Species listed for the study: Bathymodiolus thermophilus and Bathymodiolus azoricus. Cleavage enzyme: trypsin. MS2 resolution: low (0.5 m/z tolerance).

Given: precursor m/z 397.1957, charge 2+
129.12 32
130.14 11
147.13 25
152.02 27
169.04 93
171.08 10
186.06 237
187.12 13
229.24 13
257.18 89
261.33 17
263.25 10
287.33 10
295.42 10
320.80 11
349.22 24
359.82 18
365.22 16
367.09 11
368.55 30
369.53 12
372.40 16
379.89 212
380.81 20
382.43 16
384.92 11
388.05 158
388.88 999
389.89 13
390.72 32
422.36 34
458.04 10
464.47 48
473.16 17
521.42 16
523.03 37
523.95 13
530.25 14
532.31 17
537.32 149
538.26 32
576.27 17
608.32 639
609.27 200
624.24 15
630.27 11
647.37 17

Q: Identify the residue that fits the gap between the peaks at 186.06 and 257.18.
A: Observed difference: 71.12. Matching residue: alanine (A). Residue mass: 71.04.

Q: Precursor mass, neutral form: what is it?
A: In daltons, 792.377, from (m/z − 1.00728) × 2.

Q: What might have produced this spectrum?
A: GQADGFAK
Estimated probability: 0.99

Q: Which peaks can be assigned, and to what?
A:
147.13	y1 +K
422.36	y4 +GFA
537.32	y5 +D
608.32	y6 +A
186.06	b2 +GQ
257.18	b3 +A
129.12	y1-H2O
169.04	b2-NH3
388.05	precursor-H2O^2
538.26	y5 iso1
609.27	y6 iso1

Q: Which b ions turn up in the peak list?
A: b2 and b3.

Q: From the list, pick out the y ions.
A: y1, y4, y5 and y6.

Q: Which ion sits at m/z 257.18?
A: At m/z 257.18 the ion is b3, which denotes the first 3 residues (GQA), charge 1+.